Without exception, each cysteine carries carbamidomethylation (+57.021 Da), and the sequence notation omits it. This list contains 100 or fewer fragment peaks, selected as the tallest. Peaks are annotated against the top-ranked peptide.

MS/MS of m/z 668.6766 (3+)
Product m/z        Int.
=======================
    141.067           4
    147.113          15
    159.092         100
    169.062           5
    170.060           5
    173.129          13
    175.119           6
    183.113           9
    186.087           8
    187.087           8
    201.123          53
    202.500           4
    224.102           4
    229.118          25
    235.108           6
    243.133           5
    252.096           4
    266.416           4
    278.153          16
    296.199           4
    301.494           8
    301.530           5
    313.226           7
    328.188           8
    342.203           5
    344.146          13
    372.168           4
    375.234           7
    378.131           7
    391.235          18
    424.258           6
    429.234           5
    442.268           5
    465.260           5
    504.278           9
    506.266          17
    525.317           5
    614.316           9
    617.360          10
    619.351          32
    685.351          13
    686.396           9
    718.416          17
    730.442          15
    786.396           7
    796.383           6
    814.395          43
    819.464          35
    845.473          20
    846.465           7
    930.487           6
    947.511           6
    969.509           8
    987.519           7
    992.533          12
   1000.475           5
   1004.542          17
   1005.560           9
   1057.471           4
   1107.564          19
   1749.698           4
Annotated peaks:
147.113,y1 +K
278.153,y2 +M
391.235,y3 +L
506.266,y4 +D
619.351,y5 +L
718.416,y6 +V
819.464,y7 +T
947.511,y8 +Q
1004.542,y9 +G
313.226,b3 +KAL
442.268,b4 +E
614.316,b6 +GD
685.351,b7 +A
814.395,b8 +E
1000.475,b9 +W
930.487,y8-NH3
465.260,y8-H2O^2
987.519,y9-NH3
183.113,b2-NH3
296.199,b3-NH3
424.258,b4-H2O
796.383,b8-H2O
786.396,a8
173.129,TV-CO internal
186.087,GQ internal
201.123,TV internal
229.118,LD internal
243.133,LE internal
328.188,VLD internal
342.203,LDL internal
372.168,WGQ internal
429.234,TVLD internal
159.092,immonium W
Matches:
* KALEGDAEWGQTVLDLMK | near certain, 99%
Formula: C88H142N22O29S | Monoisotopic mass: 2003.0034 Da | Explained intensity: 71% | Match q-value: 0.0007 | From protein: Elongation factor Tu (tuf, A0ABY6ICY7) | Residues: 179-196 | Organism: Streptomyces peucetius | Neutral mass: 2003.008 Da | Cleavage: one end was not made by the enzyme | Order taken from the database: K1-L3, G5-D6

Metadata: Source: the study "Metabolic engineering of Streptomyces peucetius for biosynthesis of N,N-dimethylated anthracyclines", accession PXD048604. The sample comes from Streptomyces peucetius subsp. caesius. The peptides result from digestion with trypsin. Fragmentation was carried out by HCD, with Q Exactive HF as the instrument.